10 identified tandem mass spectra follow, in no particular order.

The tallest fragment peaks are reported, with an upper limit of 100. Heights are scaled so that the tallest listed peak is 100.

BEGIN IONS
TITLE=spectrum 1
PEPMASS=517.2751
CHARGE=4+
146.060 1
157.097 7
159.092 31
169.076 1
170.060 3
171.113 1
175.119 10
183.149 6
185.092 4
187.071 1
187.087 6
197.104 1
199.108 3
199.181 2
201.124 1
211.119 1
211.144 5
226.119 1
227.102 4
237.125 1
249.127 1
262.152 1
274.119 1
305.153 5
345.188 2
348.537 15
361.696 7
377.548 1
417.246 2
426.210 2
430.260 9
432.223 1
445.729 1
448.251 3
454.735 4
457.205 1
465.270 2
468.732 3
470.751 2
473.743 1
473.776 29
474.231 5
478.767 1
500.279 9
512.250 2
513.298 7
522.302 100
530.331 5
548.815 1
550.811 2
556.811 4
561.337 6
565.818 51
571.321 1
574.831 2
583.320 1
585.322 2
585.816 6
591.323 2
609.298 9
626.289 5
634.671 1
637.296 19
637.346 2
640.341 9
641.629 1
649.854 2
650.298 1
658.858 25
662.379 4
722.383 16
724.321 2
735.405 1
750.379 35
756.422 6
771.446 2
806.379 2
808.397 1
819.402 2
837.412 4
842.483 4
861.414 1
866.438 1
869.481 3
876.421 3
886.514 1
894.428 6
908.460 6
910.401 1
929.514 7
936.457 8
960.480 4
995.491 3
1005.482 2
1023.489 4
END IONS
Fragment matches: y1 +R (175.119); y2 +S (262.152); y4 +VS (448.251); y5 +L (561.337); y8 2+ +AAR (430.260); y9 2+ +S (473.776); y10 2+ +P (522.302); y10 3+ (348.537); y11 2+ +S (565.818); y11 3+ (377.548); y12 2+ +W (658.858); b3 +STR (345.188); b4 +E (474.231); b5 +Y (637.296); b6 +L (750.379); b7 +W (936.457); b7 2+ (468.732); b8 +S (1023.489); b8 2+ (512.250); y7-NH3 (771.446); y8-NH3 (842.483); y9-NH3 (929.514); y10-H2O 2+ (513.298); y11-H2O 2+ (556.811); y12-H2O 2+ (649.854); b4-NH3 (457.205); b8-H2O (1005.482); a5 (609.298); a6 (722.383); a7 (908.460); a8 (995.491); internal SP-CO (157.097); internal SP (185.092); internal WS (274.119); immonium W (159.092)
Ranked matches:
#1 STREYLWSPSAARLVSSR, 0.99
Taxon: Mus musculus

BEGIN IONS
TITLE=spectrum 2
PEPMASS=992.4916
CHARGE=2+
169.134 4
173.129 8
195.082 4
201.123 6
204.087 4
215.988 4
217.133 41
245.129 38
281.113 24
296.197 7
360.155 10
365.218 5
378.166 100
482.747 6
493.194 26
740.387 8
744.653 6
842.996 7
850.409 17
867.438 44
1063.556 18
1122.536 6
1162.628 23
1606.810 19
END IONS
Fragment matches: y2 +FD (281.113); y3 +P (378.166); y4 +D (493.194); b7 (867.438); b8 2+ +P (482.747); b9 +V (1063.556); b10 +V (1162.628); b14 (1606.810); y3-H2O (360.155); b7-NH3 (850.409); internal SI-CO (173.129); internal SI (201.123); internal PF-CO (217.133); internal PF (245.129); internal PVV (296.197)
Ranked matches:
#1 KSFVQNYPVVSIEDPFD, 0.90
Taxon: Mus musculus

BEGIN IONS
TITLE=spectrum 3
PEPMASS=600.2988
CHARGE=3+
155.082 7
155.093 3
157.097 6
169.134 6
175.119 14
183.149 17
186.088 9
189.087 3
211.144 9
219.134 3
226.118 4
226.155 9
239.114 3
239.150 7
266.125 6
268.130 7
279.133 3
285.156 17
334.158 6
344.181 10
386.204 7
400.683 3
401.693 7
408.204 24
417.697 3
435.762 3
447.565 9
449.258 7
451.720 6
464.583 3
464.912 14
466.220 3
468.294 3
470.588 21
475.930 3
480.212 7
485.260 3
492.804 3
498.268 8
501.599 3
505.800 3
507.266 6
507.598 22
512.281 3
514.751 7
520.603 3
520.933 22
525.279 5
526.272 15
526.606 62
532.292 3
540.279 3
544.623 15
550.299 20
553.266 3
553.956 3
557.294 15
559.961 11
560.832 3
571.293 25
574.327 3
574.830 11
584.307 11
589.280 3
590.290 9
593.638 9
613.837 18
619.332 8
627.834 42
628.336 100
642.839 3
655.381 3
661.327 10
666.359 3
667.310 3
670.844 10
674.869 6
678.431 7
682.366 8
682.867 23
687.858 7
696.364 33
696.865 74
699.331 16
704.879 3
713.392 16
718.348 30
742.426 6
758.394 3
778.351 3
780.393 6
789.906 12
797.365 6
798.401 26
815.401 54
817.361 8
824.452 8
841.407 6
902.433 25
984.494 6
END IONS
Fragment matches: y1 +R (175.119); y5 (590.290); y6 +A (661.327); y7 +G (718.348); y8 +P (815.401); y8 2+ (408.204); y9 +S (902.433); y9 2+ (451.720); b6 (584.307); b7 +D (699.331); b8 +V (798.401); b10 +VS (984.494); b8-H2O (780.393); internal PGA (226.118)
Ranked matches:
#1 DPKTAADVVSPGANSVDR, 0.90
Taxon: Mus musculus

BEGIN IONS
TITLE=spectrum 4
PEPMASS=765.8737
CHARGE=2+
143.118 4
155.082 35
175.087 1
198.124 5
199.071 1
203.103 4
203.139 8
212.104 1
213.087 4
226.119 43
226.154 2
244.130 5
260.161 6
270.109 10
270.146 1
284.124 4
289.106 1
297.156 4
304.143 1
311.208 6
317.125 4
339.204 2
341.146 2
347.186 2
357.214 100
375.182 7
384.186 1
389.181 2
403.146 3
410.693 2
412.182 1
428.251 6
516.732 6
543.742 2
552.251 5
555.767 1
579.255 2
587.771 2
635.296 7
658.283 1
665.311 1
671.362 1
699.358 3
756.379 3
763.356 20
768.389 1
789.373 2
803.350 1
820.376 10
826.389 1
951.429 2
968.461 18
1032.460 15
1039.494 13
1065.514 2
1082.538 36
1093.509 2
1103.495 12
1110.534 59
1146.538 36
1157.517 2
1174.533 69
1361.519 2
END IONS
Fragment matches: y2 +AL (203.139); y3 +G (260.161); y4 +P (357.214); y5 +A (428.251); y9 (768.389); b2 +RM(+15.99) (304.143); b3 +A (375.182); b5 +PY (635.296); b6 +Q (763.356); b7 +G (820.376); b7 2+ (410.693); b9 +PD (1032.460); b9 2+ (516.732); b10 +A (1103.495); b10 2+ (552.251); b11 +A (1174.533); b11 2+ (587.771); y4-H2O (339.204); b6-CH4SO (699.358); b7-CH4SO (756.379); b7-NH3 (803.350); b9-CH4SO (968.461); b10-CH4SO (1039.494); b10-NH3 2+ (543.742); b11-CH4SO (1110.534); b11-NH3 2+ (579.255); a3 (347.186); a11 (1146.538); internal GP (155.082); internal PD (213.087); internal APG (226.119); internal GPD (270.109); internal PDA (284.124); internal AAPG (297.156); internal GPDA (341.146); internal PYQ (389.181); internal PYQGPD (658.283)
Ranked matches:
#1 RM(+15.99)APYQGPDAAPGAL, 0.99
Taxon: Mus musculus

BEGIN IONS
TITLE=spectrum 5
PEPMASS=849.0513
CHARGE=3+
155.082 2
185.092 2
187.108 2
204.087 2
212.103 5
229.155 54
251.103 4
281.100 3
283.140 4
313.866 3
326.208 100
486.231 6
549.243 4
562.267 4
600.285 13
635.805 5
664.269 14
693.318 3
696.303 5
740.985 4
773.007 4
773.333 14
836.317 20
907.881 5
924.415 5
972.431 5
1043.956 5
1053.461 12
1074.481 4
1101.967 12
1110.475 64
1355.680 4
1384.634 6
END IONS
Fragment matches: y2 +PL (229.155); y3 +P (326.208); b4 (549.243); b5 +D (664.269); b7 +GD (836.317); b18 2+ (1110.475); y10-NH3 2+ (600.285); b17-H2O 2+ (1043.956); b18-NH3 2+ (1101.967); a2 (251.103); internal SP (185.092)
Ranked matches:
#1 DYNRDGDSYRSPWSNKYDPPL, 0.90
Taxon: Mus musculus

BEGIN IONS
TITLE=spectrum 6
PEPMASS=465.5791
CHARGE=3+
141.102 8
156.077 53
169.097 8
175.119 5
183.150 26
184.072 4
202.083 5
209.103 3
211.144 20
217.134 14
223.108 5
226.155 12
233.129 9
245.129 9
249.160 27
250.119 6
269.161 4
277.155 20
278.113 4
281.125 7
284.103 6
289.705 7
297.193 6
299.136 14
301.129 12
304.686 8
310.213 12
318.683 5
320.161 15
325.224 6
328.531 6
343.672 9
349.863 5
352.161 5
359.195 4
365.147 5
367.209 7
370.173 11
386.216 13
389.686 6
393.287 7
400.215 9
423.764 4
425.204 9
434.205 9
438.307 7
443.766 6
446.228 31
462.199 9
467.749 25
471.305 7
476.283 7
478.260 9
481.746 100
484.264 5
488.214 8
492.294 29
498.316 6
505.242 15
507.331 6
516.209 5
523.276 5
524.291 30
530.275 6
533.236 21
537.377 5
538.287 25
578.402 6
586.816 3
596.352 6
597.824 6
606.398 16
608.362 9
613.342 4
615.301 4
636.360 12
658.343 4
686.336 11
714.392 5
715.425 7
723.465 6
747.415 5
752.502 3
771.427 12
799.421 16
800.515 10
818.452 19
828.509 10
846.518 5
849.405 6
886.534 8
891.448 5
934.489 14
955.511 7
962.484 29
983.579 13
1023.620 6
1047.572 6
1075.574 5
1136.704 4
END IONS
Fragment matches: y2 +FG (223.108); y3 +P (320.161); y7 (747.415); y8 +A (818.452); y9 +H (955.511); y9 2+ (478.260); b2 +IY (277.155); b7 (891.448); b7 2+ (446.228); b8 +A (962.484); b8 2+ (481.746); b9 +I (1075.574); b9 2+ (538.287); b10 2+ +P (586.816); a2 (249.160); a8 (934.489); a9 (1047.572); internal ASRA (386.216)
Ranked matches:
#1 IYYHASRAIPFG, 0.99
Taxon: Mus musculus

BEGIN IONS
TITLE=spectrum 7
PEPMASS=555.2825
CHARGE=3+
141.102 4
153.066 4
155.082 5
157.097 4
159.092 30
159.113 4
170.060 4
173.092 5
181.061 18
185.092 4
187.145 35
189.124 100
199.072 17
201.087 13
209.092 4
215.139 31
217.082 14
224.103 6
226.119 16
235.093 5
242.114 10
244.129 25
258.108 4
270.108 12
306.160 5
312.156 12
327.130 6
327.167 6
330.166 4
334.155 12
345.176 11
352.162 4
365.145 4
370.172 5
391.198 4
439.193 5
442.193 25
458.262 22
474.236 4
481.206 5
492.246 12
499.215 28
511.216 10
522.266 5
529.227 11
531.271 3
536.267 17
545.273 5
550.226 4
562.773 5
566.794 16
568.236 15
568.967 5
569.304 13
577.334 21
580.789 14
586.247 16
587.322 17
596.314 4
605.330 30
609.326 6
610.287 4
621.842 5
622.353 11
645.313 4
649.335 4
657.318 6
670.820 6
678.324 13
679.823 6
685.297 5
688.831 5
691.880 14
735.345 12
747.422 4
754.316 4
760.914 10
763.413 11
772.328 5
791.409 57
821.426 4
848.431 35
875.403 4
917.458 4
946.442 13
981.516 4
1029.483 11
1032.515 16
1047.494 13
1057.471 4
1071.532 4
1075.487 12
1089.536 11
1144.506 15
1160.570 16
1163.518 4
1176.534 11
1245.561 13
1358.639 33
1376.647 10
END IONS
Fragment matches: y2 +IG (189.124); b2 +IT (215.139); b3 +D (330.166); b4 +K (458.262); b5 +F (605.330); b6 +W (791.409); b7 +G (848.431); b9 +PS (1032.515); b10 +G (1089.536); b10 2+ (545.273); b11 +A (1160.570); b11 2+ (580.789); b12 2+ +E (645.313); b13 +S (1376.647); b13 2+ (688.831); b3-H2O (312.156); b5-H2O (587.322); b10-H2O (1071.532); b10-H2O 2+ (536.267); b13-H2O (1358.639); b13-H2O 2+ (679.823); a2 (187.145); a5 (577.334); a6 (763.413); internal GP (155.082); internal PS-CO (157.097); internal AE-CO (173.092); internal PS (185.092); internal TD-H2O (199.072); internal AE (201.087); internal TD (217.082); internal GPS-H2O (224.103); internal GPS (242.114); internal DK (244.129); internal GAE (258.108); internal FW-CO (306.160); internal TDK-H2O (327.167); internal FW (334.155); internal TDK (345.176); internal DKF (391.198); internal PSGAE (442.193); internal TDKF (492.246); internal PSGAES (529.227); immonium W (159.092)
Ranked matches:
#1 ITDKFWGPSGAESVIG, 0.99
Taxon: Mus musculus

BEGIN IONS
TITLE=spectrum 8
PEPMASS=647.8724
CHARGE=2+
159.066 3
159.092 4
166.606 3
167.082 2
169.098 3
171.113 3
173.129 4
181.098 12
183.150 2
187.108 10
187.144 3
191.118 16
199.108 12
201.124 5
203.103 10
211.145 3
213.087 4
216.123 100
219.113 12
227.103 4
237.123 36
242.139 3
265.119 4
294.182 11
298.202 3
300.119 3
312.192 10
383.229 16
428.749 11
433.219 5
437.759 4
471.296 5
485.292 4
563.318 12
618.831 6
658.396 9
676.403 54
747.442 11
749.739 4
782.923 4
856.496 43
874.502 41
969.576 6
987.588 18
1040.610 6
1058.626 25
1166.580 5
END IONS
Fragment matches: y2 +FA (237.123); b5 (563.318); b6 +L (676.403); b8 +PT (874.502); b8 2+ (437.759); b9 +I (987.588); b10 +A (1058.626); y2-H2O (219.113); b3-NH3 (312.192); b6-H2O (658.396); b8-H2O (856.496); b8-H2O 2+ (428.749); b9-H2O (969.576); b9-H2O 2+ (485.292); b10-H2O (1040.610); internal PT-CO (171.113); internal TV-CO (173.129); internal PT-H2O (181.098); internal LP-CO (183.150); internal PT (199.108); internal TV (201.124); internal LP (211.145); internal ALPT (383.229)
Ranked matches:
#1 KTVYALPTIAFA, 0.90
Taxon: Mus musculus

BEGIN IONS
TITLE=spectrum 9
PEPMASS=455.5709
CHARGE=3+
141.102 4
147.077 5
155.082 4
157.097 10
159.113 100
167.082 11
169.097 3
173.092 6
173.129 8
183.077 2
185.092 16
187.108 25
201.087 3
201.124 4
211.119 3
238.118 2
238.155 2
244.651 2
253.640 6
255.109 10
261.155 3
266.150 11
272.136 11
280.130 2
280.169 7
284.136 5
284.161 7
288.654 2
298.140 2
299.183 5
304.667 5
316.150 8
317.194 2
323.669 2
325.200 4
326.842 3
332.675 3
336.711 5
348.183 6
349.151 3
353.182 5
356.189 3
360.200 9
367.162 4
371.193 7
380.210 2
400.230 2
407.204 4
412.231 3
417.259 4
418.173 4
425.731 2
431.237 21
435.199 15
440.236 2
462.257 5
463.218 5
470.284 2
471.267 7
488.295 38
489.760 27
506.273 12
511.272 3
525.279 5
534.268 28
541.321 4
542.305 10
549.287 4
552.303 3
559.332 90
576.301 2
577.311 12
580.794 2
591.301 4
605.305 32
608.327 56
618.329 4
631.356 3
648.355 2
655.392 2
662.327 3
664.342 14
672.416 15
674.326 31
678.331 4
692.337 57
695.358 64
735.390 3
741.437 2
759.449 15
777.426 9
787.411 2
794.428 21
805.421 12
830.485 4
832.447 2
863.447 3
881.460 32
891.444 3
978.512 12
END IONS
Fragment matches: y1 +Q (147.077); y2 +H (284.136); y3 +R (440.236); y4 +A (511.272); y5 +P (608.327); y5 2+ (304.667); y6 +S (695.358); y6 2+ (348.183); y7 +V (794.428); y8 +S (881.460); y9 +P (978.512); y9 2+ (489.760); y10 2+ +A (525.279); b2 +SV (187.108); b3 +E (316.150); y5-NH3 (591.301); y6-NH3 (678.331); y8-H2O (863.447); y11-H2O 2+ (580.794); b2-H2O (169.097); b3-H2O (298.140); a2 (159.113); internal PSV-H2O (266.150); internal PSV (284.161); internal PAR (325.200); internal PSVS (371.193); internal SPAR (412.231); internal PARH (462.257)
Ranked matches:
#1 SVEAPSVSPARHQ, 0.99
Taxon: Mus musculus

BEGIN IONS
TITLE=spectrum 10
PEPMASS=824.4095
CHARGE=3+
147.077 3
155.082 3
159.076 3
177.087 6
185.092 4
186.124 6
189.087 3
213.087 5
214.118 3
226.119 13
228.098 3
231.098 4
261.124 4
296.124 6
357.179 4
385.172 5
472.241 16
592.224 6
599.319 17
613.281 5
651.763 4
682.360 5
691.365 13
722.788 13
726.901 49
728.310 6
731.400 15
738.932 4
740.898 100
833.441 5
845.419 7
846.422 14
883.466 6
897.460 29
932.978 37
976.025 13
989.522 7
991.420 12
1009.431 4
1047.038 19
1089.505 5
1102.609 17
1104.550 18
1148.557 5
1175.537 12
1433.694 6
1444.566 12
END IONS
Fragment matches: y2 +TG (177.087); y10 (991.420); b11 2+ (599.319); b13 2+ +PS (691.365); b14 2+ +V (740.898); b17 2+ +PSE (897.460); b18 2+ +A (932.978); b19 2+ +L (989.522); b20 2+ +D (1047.038); b21 2+ +D (1104.550); y2-H2O (159.076); b13-H2O 2+ (682.360); internal PS (185.092); internal ST (189.087); internal ET-H2O (213.087); internal ET (231.098); internal PSEA (385.172); internal PSEALD (613.281)
Ranked matches:
#1 ARAPETRSQVTPSVPSEALDDSTG, 0.90

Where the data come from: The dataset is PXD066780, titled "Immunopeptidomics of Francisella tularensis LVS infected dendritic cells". Enzyme: none (no digestion step). Mass spectrometer: Q Exactive.